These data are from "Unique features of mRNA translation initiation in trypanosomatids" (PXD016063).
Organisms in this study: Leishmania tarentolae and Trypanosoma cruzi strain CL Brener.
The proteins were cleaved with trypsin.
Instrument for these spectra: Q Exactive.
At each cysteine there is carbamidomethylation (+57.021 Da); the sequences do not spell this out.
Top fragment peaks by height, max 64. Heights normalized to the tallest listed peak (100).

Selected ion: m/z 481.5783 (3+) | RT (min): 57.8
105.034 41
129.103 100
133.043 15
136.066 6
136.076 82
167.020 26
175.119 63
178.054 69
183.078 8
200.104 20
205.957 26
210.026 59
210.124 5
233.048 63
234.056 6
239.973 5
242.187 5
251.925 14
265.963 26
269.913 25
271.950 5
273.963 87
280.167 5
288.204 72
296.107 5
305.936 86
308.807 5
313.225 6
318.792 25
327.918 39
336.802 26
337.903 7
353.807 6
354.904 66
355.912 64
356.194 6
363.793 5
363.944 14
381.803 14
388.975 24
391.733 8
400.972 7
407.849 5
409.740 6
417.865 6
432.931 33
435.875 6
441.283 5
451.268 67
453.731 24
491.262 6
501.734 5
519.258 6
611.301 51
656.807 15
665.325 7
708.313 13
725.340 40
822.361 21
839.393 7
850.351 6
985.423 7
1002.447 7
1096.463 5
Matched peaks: y1 at 175.119 | y2 at 288.204 | y3 at 451.268 | y4 at 611.301 | y5 at 725.340 | y6 at 839.393 | y7 at 1002.447 | y7++ at 501.734 | y10++ at 665.325 | b2 at 242.187 | b3 at 313.225 | b4 at 441.283 | y5-NH3 at 708.313 | y6-NH3 at 822.361 | y7-NH3 at 985.423 | y10-NH3++ at 656.807 | int KAQY at 491.262 | imm(C(cam)) at 133.043 | imm(Y) at 136.076
Ranking: {"IKAQYNNCYIR": "99%"}
Modified residues: only the fixed ones; Chemical formula: C63H99N19O18S; Theoretical neutral mass: 1441.7136 Da; Error: -0.4 ppm